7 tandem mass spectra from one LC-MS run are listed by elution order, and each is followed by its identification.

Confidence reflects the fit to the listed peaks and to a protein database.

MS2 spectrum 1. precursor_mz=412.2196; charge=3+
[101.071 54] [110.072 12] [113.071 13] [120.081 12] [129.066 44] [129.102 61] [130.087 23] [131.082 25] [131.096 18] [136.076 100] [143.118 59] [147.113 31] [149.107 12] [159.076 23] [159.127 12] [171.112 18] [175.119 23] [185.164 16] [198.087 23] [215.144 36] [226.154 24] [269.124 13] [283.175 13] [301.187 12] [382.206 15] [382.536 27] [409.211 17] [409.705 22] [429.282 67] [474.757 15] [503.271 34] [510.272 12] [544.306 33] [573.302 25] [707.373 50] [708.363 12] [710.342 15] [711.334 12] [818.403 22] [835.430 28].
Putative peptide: AGTGLQYDGPKK
Probability: 99%
Peak annotations:
101.071,a2+
129.066,b2+
129.102,y1-H2O+
130.087,y1-NH3+
131.082,GT-CO internal
136.076,imm(Y)
143.118,GL-CO internal
147.113,y1+
159.076,GT internal
171.112,GL internal
215.144,y4++
226.154,PK internal
269.124,b4-H2O+
283.175,GPK internal
382.206,b5-H2O+
409.211,y7-H2O++
409.705,y7-NH3++
429.282,y4+
474.757,y8++
503.271,y9++
510.272,b6-H2O+
544.306,y5+
573.302,y11-H2O++
707.373,y6+
818.403,y7-NH3+
835.430,y7+

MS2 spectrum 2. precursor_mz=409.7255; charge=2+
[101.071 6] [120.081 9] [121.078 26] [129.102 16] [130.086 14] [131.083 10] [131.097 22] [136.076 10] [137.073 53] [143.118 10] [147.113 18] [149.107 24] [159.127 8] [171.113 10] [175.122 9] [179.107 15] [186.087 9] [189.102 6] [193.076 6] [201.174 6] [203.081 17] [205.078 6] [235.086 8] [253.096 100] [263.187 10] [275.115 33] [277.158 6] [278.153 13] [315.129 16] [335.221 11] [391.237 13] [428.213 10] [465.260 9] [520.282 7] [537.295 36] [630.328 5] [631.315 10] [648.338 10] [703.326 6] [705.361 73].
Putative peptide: IGQELMK
Probability: 99%
Peak annotations:
101.071,imm(Q)
129.102,y1-H2O+
130.086,y1-NH3+
143.118,a2+
147.113,y1+
171.113,b2+
278.153,y2+
315.129,GQE internal
391.237,y3+
428.213,b4+
520.282,y4+
630.328,y5-H2O+
631.315,y5-NH3+
648.338,y5+
705.361,y6+

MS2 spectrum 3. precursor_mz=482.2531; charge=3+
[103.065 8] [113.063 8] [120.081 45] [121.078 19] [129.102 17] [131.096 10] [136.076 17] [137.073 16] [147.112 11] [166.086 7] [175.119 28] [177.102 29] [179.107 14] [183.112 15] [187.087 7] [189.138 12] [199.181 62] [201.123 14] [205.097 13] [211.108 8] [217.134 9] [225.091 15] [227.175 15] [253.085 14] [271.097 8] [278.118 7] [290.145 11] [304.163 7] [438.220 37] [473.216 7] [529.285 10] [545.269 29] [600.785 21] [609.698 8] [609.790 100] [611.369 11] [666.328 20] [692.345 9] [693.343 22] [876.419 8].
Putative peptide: LIEVDNSVREDR
Probability: 99%
Peak annotations:
175.119,y1+
199.181,a2+
227.175,b2+
290.145,y2+
438.220,y7++
545.269,y9++
600.785,y10-H2O++
609.790,y10++
666.328,y11++

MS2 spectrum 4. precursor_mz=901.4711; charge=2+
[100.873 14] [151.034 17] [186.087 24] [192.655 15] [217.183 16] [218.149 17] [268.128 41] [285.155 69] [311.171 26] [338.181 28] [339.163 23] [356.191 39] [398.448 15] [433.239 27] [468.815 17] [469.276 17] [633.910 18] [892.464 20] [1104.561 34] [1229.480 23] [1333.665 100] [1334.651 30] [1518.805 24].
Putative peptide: QGVAITQENSLLDNTAK
Probability: 90%
Peak annotations:
186.087,b2+
218.149,y2+
268.128,b3-NH3+
285.155,b3+
338.181,b4-H2O+
339.163,b4-NH3+
356.191,b4+
433.239,y4+
469.276,b5+
892.464,prec-H2O++
1333.665,y12+

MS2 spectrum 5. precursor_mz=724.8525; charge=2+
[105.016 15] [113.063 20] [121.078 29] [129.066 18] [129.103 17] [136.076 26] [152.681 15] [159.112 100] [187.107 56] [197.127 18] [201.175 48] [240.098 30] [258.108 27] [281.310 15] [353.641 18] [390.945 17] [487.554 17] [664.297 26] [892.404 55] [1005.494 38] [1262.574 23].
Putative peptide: SVEQIDIC[Carbamidomethyl]EIDK
Probability: 90%
Peak annotations:
129.103,y1-H2O+
159.112,a2+
187.107,b2+
240.098,EQ-H2O internal
258.108,EQ internal
664.297,y5+
892.404,y7+
1005.494,y8+
1262.574,y10+

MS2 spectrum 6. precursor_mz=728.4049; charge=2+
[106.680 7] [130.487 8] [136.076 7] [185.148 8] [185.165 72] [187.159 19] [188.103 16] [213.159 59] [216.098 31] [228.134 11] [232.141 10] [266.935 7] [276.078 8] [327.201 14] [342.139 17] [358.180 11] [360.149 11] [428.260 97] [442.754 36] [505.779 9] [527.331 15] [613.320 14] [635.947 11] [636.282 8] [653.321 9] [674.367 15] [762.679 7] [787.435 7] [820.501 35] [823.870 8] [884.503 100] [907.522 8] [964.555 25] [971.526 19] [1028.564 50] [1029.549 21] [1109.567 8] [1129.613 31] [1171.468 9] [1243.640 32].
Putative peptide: VLNTGSPIM[Oxidation]VPVGR
Probability: 99%
Peak annotations:
185.165,a2+
188.103,NT-CO internal
213.159,b2+
216.098,NT internal
228.134,LN internal
232.141,y2+
327.201,b3+
358.180,PIM[Oxidation] internal
360.149,NTGS internal
428.260,y4+
442.754,y8++
505.779,y10-H2O++
527.331,y5+
613.320,y12-H2O++
674.367,y6+
787.435,y7+
820.501,y8-CH4SO+
884.503,y8+
964.555,y10-CH4SO+
971.526,y9+
1028.564,b10+
1129.613,y11+
1243.640,y12+

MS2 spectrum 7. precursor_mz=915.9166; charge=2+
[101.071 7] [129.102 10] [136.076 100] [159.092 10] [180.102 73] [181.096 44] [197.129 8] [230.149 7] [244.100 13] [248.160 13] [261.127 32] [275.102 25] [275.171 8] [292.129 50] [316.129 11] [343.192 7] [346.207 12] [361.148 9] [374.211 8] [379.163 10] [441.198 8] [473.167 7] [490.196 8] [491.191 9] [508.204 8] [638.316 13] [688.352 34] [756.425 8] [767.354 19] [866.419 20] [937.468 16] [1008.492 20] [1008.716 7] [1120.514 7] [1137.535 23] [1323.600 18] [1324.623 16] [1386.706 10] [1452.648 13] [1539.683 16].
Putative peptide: YQSEWEAAVEEYAQK
Probability: 99%
Peak annotations:
101.071,imm(Q)
129.102,y1-H2O+
136.076,imm(Y)
159.092,imm(W)
275.102,b2-NH3+
275.171,y2+
292.129,b2+
316.129,EW internal
346.207,y3+
361.148,b3-H2O+
379.163,b3+
490.196,b4-H2O+
508.204,b4+
638.316,y5+
767.354,y6+
866.419,y7+
937.468,y8+
1008.492,y9+
1120.514,y10-NH3+
1137.535,y10+
1323.600,y11+
1452.648,y12+
1539.683,y13+

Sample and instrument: The biological material was derived from Physcomitrium patens. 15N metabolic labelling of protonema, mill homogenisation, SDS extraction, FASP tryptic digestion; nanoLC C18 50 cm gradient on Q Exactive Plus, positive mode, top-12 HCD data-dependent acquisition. Sample conditions: material: protonema; treatment: low light; mixed genotypes: wild type background (plastid roGFP2 sensor line) and gr1 knockout. Cleavage enzyme: trypsin. Which fragmentation method? HCD.